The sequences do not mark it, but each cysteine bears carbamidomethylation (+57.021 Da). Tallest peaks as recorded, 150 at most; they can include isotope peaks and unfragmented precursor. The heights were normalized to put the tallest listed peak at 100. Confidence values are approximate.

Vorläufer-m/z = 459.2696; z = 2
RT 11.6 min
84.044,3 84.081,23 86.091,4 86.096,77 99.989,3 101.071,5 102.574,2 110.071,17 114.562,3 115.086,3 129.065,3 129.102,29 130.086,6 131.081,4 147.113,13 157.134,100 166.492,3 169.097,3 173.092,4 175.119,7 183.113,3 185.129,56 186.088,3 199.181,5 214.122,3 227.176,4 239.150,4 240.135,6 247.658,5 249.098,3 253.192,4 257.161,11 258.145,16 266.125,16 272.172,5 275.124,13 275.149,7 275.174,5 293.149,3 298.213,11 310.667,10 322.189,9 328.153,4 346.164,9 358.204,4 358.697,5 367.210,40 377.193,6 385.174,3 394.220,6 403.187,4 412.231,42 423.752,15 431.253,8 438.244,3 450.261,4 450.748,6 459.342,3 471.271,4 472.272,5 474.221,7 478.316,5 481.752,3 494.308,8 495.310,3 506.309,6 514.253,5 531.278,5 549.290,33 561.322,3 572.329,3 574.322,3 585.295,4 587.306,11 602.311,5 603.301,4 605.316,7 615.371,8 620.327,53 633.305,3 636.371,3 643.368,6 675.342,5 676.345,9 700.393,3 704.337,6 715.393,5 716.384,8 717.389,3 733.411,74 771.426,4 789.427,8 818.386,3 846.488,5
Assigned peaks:
147.113 → y1 +K
275.174 → y2 +Q
412.231 → y3 +H
549.290 → y4 +H
275.149 → y4 2+
620.327 → y5 +A
310.667 → y5 2+
733.411 → y6 +L
367.210 → y6 2+
846.488 → y7 +L
423.752 → y7 2+
185.129 → b2 +AL
298.213 → b3 +L
506.309 → b5 +AH
643.368 → b6 +H
322.189 → b6 2+
771.426 → b7 +Q
129.102 → y1-H2O
130.086 → y1-NH3
257.161 → y2-H2O
258.145 → y2-NH3
394.220 → y3-H2O
531.278 → y4-H2O
603.301 → y5-NH3
716.384 → y6-NH3
358.697 → y6-NH3 2+
157.134 → a2
478.316 → a5
615.371 → a6
450.261 → p-H2O 2+
199.181 → int LL-CO
227.176 → int LL
266.125 → int HQ
275.124 → int HH
346.164 → int AHH
403.187 → int HHQ
474.221 → int AHHQ
84.044 → Imm-Q-NH3
84.081 → Imm-K-NH3
86.096 → Imm-L/I
101.071 → Imm-Q
110.071 → Imm-H
717.389 → y6-NH3 isotope
Best candidate: ALLAHHQK, probability 0.99
Precursor error: +0.4 ppm
Bonds covered: 7 of 7
Source protein: poly(ADP-ribose) glycohydrolase (TGME49_280380, A0A125YTH0)
Taxon: Toxoplasma gondii
Observed mass: 916.525 Da
Residues the ladder does not order: none

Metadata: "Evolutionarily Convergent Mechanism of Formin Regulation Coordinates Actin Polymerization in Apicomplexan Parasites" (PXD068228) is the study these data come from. Species sampled: Toxoplasma gondii ME49. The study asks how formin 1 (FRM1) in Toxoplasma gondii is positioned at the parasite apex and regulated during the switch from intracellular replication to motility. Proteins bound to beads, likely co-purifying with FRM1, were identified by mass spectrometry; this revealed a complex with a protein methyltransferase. Sample details: strain: ME49; extract: in-gel tryptic digest. Proteins were digested with trypsin. Spectrometer: Orbitrap Eclipse.